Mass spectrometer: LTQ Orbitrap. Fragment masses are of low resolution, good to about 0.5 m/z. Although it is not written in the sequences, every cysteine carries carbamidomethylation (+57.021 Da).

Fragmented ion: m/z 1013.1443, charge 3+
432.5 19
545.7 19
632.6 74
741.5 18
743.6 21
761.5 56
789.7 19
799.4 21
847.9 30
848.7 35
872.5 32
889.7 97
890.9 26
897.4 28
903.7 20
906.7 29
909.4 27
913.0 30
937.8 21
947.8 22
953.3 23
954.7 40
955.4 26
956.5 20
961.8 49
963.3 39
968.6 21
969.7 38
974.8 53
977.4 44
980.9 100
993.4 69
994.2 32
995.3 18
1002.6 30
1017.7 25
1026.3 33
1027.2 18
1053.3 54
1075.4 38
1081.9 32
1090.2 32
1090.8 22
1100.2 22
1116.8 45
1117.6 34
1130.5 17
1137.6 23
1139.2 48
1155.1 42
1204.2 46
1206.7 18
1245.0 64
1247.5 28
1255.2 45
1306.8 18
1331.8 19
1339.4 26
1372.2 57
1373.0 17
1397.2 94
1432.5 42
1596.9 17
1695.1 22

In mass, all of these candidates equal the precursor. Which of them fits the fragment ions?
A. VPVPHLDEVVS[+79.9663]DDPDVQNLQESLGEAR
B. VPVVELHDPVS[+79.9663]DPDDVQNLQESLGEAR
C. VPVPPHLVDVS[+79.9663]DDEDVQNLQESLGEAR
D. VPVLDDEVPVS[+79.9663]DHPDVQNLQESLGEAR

Best fit: C

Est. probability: 99%
Peaks accounted for:
mz,ion
980.9,precursor-H3PO4^3
889.7,y8
632.6,y6
993.4,y17^2
1245.0,y11
761.5,y7
961.8,b17^2
1139.2,b20^2
1116.8,y10
1432.5,b26^2
954.7,b9
969.7,b18-H3PO4^2
1075.4,b19^2
1117.6,y10 iso1
1026.3,b19-H3PO4^2
1090.2,b20-H3PO4^2
847.9,b15^2
1002.6,y9
1247.5,b22^2
897.4,b16^2
1100.2,y19^2
1695.1,b15
799.4,b15-H3PO4^2
743.6,y7-H2O
432.5,y4
545.7,y5
741.5,b14-H3PO4^2
1596.9,b15-H3PO4